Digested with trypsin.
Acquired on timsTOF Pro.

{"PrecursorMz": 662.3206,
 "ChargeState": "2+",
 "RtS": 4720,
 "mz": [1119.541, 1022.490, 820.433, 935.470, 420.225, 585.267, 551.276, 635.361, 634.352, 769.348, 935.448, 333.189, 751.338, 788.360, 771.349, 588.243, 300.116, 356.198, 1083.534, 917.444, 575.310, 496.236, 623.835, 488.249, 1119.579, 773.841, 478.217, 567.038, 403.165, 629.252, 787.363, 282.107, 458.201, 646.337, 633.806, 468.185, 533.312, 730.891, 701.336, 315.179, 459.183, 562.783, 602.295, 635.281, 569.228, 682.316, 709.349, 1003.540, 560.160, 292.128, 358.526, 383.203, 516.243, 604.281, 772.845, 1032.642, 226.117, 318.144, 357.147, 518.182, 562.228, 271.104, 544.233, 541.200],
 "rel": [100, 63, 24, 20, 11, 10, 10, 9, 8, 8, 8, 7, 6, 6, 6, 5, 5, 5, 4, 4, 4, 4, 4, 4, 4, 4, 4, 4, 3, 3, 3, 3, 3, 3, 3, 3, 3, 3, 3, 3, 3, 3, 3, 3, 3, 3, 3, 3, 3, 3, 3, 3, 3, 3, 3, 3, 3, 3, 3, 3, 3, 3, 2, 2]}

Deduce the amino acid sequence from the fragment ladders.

At charge 2+, a precursor m/z of 662.3206 gives a neutral mass of 1322.627 Da.

Start at 19.018 (water plus a proton) and follow the y series from the C-terminus:
y2 333.189: +314.171 = a gap that may be K + W (this step gives no order)
y3 420.225: +87.036 = S
y4 533.312: +113.087 = L/I
y5 634.352: +101.040 = T
y6 820.433: +186.081 = W
y7 935.470: +115.037 = D
y8 1022.490: +87.020 = S
y9 1119.541: +97.051 = P
Step from the last y ion to MH+: 204.09 = a gap that may be F + G (this step gives no order)

Reading, N- to C-terminus: [204.09 Da]PSDWTLS[314.171 Da] (unresolved stretches are given as masses). Read L as L or I.

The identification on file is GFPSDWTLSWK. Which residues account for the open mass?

GF weighs 204.090, for the gap of 204.09.
WK weighs 314.174, for the gap of 314.171.
Calculated mass 1322.630 Da; observed 1322.627 Da.

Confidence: 0.99
Assignments:
282.107	int PSD-H2O
300.116	int PSD
315.179	y2-H2O
333.189	y2
420.225	y3
488.249	int WTLS
516.243	int DWTL
533.312	y4
551.276	y9-H2O²⁺
633.806	y10²⁺
634.352	y5
820.433	y6
917.444	y7-H2O
935.470	y7
1022.490	y8
1119.541	y9